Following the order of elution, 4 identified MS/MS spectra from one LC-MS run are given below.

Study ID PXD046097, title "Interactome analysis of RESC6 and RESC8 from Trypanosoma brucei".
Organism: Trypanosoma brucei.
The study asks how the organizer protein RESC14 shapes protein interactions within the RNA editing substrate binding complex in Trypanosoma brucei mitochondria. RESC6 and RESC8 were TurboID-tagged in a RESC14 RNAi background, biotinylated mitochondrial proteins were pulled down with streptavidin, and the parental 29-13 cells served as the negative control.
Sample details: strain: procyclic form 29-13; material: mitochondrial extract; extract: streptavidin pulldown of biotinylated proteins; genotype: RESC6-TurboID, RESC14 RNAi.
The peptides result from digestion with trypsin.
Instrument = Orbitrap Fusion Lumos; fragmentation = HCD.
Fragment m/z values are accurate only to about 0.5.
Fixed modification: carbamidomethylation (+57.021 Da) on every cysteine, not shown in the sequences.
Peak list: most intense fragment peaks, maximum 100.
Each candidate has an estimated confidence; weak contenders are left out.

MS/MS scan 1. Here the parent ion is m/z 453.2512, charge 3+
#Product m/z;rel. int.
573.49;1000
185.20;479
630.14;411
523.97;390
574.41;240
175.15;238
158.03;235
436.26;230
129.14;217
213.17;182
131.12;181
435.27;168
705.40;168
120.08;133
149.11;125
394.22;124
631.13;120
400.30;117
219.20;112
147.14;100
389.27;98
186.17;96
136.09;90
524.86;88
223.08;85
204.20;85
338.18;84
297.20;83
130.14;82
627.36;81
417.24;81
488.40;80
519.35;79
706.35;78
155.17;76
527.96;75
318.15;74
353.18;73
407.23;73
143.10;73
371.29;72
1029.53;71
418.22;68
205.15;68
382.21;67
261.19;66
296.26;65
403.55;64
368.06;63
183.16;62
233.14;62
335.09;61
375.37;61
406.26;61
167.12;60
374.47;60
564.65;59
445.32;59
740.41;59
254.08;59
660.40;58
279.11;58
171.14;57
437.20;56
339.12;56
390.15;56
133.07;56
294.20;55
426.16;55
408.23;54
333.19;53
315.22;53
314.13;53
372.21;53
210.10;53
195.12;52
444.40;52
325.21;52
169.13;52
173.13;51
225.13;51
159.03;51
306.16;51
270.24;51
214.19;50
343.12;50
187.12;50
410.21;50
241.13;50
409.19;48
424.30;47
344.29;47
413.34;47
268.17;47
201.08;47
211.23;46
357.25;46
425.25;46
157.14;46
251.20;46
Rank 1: VLVANRGEIACR, probability 99%
Modified residues: only the fixed ones
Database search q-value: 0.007
Protein match: 3-methylcrotonyl-CoA carboxylase, putative (Tb08.10K10.840, Q57YQ4)
Peak assignments:
573.49  y(10)(2+)
185.20  a(2)
630.14  y(11)(2+)
523.97  y(9)(2+)
175.15  y(1)
158.03  y(1)-17
213.17  b(2)
705.40  y(6)
389.27  y(3)-17
488.40  y(8)(2+)
519.35  y(4)
706.35  y(6) 13C
335.09  y(2)
406.26  y(3)

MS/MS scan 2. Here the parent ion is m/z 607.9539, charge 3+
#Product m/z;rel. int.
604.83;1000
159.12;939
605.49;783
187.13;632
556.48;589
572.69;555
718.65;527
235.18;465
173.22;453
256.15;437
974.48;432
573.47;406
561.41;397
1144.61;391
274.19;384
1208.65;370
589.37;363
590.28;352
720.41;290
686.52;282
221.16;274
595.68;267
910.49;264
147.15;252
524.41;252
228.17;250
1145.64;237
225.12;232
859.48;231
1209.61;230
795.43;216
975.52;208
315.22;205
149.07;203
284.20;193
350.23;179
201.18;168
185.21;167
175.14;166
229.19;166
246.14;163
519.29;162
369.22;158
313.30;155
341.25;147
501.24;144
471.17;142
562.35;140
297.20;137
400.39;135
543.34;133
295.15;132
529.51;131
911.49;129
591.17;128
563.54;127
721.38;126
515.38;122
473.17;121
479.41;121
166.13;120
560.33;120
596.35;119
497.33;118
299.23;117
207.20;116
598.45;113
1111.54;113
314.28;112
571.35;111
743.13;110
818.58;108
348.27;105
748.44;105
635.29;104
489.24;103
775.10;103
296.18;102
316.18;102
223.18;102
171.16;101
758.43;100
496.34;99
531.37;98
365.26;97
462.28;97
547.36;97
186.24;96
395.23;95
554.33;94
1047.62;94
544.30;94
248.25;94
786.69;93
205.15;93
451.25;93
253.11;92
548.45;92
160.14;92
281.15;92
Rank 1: DASLGGIPHDTYAM[+15.9949]TTR, probability 99%
Modified residues: oxidation on M14
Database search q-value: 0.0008
Protein match: NAD-specific glutamate dehydrogenase (Tb09.160.4310, Q38EX6)
Peak assignments:
604.83  y(10)(2+)
159.12  a(2)
187.13  b(2)
556.48  y(9)(2+)
718.65  y(13)(2+)
256.15  b(3)-18
974.48  y(8)
274.19  b(3)
1208.65  y(10)
524.41  y(4)
859.48  y(7)
1209.61  y(10) 13C
975.52  y(8) 13C
175.14  y(1)
369.22  b(4)-18
501.24  b(6)
1111.54  y(9)
818.58  y(15)(2+)
775.10  y(14)(2+)
758.43  y(6)

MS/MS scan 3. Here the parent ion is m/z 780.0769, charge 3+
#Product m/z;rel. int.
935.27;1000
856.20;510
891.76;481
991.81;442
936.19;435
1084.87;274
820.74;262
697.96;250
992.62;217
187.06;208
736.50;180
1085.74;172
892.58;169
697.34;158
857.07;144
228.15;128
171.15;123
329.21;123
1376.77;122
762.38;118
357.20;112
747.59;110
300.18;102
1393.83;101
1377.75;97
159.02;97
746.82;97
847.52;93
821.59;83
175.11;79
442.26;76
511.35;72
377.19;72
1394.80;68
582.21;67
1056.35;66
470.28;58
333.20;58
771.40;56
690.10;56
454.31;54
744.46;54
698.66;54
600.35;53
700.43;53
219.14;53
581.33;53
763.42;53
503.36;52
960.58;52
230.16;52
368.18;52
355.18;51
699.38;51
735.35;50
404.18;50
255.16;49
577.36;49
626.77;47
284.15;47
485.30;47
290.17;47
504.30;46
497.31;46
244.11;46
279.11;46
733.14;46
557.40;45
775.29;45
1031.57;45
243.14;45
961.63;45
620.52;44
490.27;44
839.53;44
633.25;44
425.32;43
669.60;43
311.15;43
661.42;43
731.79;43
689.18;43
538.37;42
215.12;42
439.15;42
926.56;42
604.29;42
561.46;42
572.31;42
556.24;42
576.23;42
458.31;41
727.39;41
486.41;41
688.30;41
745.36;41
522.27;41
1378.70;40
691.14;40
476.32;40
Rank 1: GLGELSAAFVPVCEFYGPLRR, probability 99%
Modified residues: only the fixed ones
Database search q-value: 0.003
Protein match: Uncharacterized protein (Tb11.01.5480, Q382E6)
Peak assignments:
935.27  y(16)(2+)
856.20  y(14)(2+)
891.76  y(15)(2+)
991.81  y(17)(2+)
1084.87  y(19)(2+)
820.74  y(13)(2+)
697.34  y(11)(2+)
228.15  b(3)
171.15  b(2)
329.21  a(4)
1376.77  y(11)-17
357.20  b(4)
300.18  y(5)(2+)
1393.83  y(11)
1377.75  y(11)-17 13C
746.82  y(12)(2+)
175.11  y(1)
1394.80  y(11) 13C
470.28  b(5)
744.46  y(6)-17
699.38  b(8)
557.40  b(6)

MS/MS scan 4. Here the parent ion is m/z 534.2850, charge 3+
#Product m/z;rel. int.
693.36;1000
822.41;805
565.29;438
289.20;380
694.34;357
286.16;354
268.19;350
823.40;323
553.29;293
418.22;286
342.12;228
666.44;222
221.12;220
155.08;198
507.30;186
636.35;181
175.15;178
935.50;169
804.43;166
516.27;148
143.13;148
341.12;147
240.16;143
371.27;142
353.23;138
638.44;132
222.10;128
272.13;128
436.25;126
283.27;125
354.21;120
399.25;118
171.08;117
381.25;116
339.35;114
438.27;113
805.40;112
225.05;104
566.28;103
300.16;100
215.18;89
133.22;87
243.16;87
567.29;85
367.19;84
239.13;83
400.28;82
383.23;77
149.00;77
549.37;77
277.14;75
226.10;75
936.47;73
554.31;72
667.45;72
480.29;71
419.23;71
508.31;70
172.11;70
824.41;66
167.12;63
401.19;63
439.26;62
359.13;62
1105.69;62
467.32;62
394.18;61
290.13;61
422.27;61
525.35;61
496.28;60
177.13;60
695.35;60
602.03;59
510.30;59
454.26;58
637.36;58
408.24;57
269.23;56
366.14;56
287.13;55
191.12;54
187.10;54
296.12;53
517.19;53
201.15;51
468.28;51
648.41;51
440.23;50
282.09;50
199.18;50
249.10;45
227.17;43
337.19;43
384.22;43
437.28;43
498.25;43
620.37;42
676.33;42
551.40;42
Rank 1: VADLPGLIEGAFENR, probability 99%
Modified residues: none
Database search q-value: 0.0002
Protein match: GTP-binding protein, putative (Tb10.6k15.3230, Q38AM0)
Peak assignments:
693.36  y(6)
822.41  y(7)
565.29  y(4)
289.20  y(2)
694.34  y(6) 13C
286.16  b(3)
268.19  b(3)-18
823.40  y(7) 13C
553.29  b(6) or y(10)(2+)
418.22  y(3)
666.44  b(7)
636.35  y(5)
175.15  y(1)
935.50  y(8)
804.43  y(7)-18
143.13  a(2)
371.27  a(4)
272.13  y(2)-17
283.27  y(4)(2+)
399.25  b(4)
171.08  b(2)
381.25  b(4)-18 or b(8)-18(2+)
566.28  y(4) 13C
936.47  y(8) 13C
667.45  b(7) 13C
419.23  y(3) 13C
1105.69  y(10)
496.28  b(5)
602.03  y(11)(2+)
637.36  y(5) 13C
676.33  y(6)-17